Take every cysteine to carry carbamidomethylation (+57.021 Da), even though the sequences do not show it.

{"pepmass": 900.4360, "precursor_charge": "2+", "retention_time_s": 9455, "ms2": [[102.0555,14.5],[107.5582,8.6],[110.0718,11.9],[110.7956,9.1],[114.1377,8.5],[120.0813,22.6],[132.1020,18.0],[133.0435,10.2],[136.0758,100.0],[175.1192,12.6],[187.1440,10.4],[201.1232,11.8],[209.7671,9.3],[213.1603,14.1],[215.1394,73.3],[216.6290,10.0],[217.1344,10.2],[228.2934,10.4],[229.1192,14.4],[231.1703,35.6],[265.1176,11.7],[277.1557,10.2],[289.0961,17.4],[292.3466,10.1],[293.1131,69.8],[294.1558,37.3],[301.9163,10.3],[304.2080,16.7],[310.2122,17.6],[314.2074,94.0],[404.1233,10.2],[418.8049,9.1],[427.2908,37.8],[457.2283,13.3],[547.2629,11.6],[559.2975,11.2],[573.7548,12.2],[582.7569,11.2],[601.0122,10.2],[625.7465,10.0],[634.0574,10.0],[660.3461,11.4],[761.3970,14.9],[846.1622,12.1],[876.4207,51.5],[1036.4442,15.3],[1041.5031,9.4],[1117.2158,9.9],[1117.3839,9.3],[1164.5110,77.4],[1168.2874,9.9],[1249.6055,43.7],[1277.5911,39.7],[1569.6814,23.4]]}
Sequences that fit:
1. DRFQLTDCQIYEVL (firm)
Theoretical neutral mass: 1798.8560 Da; Precursor mass error: +0.8 ppm; Bonds covered: 9 of 13; Protein match: Dihydropyrimidinase-related protein 2 (DPYSL2, Q16555); Location: 172-185; Species: Homo sapiens; Measured neutral mass: 1798.857 Da
Ion assignments: imm Y 136.0758, b9 1164.5110, b7 876.4207, a10 1249.6055, b10 1277.5911, y2 231.1703, imm F 120.0813, y1 132.1020, b8 1036.4442, b6 761.3970, imm E 102.0555, y2-H2O 213.1603, b9-H2O²⁺ 573.7548, b4 547.2629, b5 660.3461, b9²⁺ 582.7569, int DCQ 404.1233, imm C(cam) 133.0435

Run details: This sample is of Homo sapiens origin. Recorded for this sample: material: brain microvessels; extract: tryptic peptides (FASP). The peptides come from proteins digested with trypsin. Instrument and fragmentation method: Q Exactive HF, HCD.